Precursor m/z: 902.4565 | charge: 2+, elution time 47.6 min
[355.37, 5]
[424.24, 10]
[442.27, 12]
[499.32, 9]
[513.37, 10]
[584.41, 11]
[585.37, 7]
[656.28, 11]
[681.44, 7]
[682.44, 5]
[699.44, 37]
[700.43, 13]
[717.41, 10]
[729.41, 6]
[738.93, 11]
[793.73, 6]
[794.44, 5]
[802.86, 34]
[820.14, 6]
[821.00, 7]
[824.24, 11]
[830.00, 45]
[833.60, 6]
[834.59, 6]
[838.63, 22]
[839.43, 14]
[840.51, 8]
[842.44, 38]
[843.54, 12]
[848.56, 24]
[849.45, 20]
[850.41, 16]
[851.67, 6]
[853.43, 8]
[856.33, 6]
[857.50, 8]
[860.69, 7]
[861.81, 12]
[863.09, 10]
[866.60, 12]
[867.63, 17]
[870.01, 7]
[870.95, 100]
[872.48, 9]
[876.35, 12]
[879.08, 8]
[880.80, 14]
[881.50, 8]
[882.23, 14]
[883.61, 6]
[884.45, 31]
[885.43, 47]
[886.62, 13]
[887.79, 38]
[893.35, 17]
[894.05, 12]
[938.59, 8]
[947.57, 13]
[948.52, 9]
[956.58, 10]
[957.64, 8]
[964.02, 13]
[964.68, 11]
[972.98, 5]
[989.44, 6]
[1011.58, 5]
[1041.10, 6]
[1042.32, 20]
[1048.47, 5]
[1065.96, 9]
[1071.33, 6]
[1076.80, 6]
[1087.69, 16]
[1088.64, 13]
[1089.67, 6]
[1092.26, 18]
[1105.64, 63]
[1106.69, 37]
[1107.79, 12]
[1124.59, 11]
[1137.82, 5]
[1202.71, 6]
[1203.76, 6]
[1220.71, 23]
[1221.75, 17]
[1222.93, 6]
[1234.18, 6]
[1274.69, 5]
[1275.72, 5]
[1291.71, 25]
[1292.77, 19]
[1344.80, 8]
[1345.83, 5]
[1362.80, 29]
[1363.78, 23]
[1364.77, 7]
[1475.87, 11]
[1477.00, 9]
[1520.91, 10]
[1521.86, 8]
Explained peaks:
* 1105.64 = y10
* 1106.69 = y10 iso1
* 699.44 = b7
* 802.86 = y15^2
* 1362.80 = y13
* 1291.71 = y12
* 848.56 = y7
* 1220.71 = y11
* 1363.78 = y13 iso1
* 1292.77 = y12 iso1
* 1221.75 = y11 iso1
* 1087.69 = b11
* 947.57 = y8
* 442.27 = b4
* 584.41 = b6
* 1475.87 = y14
* 956.58 = b10
* 717.41 = y6
* 1520.91 = b15
* 513.37 = b5
* 948.52 = y8 iso1
* 1477.00 = y14 iso1
* 1344.80 = y13-18
* 857.50 = b9
* 1521.86 = b15 iso1
* 938.59 = b10-18
* 681.44 = b7-18
* 1202.71 = y11-18
* 355.37 = y3
Call: AEKLAADGTVMNTFAHK, 99%
Mods: none | Chemical formula: C78H126N22O25S | Calculated mass: 1802.8985 Da | Precursor mass error: -0.0 ppm | Explained intensity: 35% | Organism: Mus musculus | Measured neutral mass: 1802.898 Da | Order taken from the database: A1-E2, G8-T9, N12-F14, H16-K17

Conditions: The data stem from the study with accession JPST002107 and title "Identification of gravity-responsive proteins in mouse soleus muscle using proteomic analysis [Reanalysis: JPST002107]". Derived from Mus musculus. Sample conditions: strain: C57BL/6J; material: soleus muscle; treatment: hypergravity. Digest: trypsin. The instrument used was LTQ Orbitrap Elite. Fragments were measured at unit resolution, so match them within 0.5 m/z.